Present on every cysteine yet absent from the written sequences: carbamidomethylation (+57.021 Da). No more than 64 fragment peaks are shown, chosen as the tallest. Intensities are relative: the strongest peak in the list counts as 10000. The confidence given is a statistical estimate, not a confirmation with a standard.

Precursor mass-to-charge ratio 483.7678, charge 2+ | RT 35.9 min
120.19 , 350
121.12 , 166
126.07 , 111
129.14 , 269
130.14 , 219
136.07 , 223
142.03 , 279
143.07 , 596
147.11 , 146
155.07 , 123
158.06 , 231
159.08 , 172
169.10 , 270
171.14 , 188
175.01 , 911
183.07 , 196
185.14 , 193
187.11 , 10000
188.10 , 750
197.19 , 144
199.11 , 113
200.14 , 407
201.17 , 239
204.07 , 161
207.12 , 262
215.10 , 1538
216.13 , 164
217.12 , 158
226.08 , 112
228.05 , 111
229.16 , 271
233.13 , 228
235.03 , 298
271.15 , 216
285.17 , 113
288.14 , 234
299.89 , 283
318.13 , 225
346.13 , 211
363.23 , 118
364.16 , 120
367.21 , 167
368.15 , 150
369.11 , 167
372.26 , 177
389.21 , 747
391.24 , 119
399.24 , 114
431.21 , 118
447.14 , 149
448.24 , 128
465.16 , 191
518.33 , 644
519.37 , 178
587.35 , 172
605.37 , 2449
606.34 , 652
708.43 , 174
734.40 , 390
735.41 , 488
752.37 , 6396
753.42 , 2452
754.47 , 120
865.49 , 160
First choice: TLFSETIR (99%)
Mods: none
Formula: C43H71N11O14
Theoretical neutral mass: 965.5182 Da
Precursor error: +2.9 ppm
Share of listed intensity explained: 74%
Observed mass: 965.521 Da
Ions assigned:
175.01	y1
288.14	y2
389.21	y3
518.33	y4
605.37	y5
752.37	y6
215.10	b2
158.06	y1-NH3
271.15	y2-NH3
734.40	y6-H2O
735.41	y6-NH3
187.11	a2
120.19	F immonium
519.37	y4 M+1
606.34	y5 M+1
753.42	y6 M+1

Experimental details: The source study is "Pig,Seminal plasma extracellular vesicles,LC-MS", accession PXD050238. The sample originates from Sus scrofa domesticus. Sample details: strain: Yorkshire; material: seminal plasma extracellular vesicles; extract: ultracentrifugation-isolated vesicles, urea lysis, FASP trypsin digest. Digestion was done with trypsin. These are HCD spectra acquired on Orbitrap Fusion. Fragment tolerance: 0.5 m/z.